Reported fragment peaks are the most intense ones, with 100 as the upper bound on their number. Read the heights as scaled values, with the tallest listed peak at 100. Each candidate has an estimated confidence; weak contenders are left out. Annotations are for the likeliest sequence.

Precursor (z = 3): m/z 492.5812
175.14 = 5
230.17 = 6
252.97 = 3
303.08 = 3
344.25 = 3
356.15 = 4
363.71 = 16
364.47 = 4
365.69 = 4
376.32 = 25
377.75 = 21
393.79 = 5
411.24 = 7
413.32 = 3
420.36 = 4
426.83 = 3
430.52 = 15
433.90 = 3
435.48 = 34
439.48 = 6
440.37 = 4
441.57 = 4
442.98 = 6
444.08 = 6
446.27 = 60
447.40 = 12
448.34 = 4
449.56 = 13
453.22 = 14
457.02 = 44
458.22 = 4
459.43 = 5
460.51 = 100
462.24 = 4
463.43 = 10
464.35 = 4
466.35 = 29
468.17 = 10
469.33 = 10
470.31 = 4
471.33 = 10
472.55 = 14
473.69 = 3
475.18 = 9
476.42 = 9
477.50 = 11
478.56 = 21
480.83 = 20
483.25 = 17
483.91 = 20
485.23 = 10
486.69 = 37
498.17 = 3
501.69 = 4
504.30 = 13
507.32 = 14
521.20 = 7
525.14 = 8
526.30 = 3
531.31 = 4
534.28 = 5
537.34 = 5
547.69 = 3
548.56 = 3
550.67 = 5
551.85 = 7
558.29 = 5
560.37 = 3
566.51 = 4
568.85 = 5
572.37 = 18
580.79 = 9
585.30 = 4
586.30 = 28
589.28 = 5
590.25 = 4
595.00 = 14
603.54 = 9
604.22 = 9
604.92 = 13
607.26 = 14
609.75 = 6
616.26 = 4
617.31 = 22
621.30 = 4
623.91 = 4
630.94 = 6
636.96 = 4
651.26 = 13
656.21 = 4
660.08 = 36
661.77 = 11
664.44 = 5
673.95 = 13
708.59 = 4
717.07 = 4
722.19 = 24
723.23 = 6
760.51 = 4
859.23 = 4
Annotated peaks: 175.14 is y1; 607.26 is y5; 722.19 is y6; 430.52 is y7²⁺; 344.25 is b1; 504.30 is b2; 617.31 is b3; 377.75 is b4²⁺; 595.00 is b8²⁺; 651.26 is b9²⁺; 475.18 is y4-NH3; 483.91 is b6-H2O²⁺; 435.48 is b5²⁺ or y3; 723.23 is y6+i
Matches:
1) [TMT6plex]-NC[Carbamidomethyl]LHDDGFLR (confidence 99%)
Mods: a TMT 6/10/11-plex tag on the N-terminus and carbamidomethylation on C2; Molecular formula: C60[13C]4H99N18[15N]O19S; Share of listed intensity explained: 19%; Backbone bonds with an ion: 7 of 9; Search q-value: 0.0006; Precursor neutral mass: 1474.722 Da; Order not fixed by the main ion series: D6-F8

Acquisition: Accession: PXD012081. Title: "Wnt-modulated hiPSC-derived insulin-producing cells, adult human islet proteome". Sample origin: Homo sapiens. The sample: run type: fraction series; material: hiPSC-derived pancreatic endocrine cells and adult pancreatic islets (mixed in TMT pool); extract: basic pH reversed-phase peptide fraction. The digest was prepared with trypsin. The fragmentation method was CID, and the measurements were made on Orbitrap Fusion. Fragment tolerance: 0.5 m/z.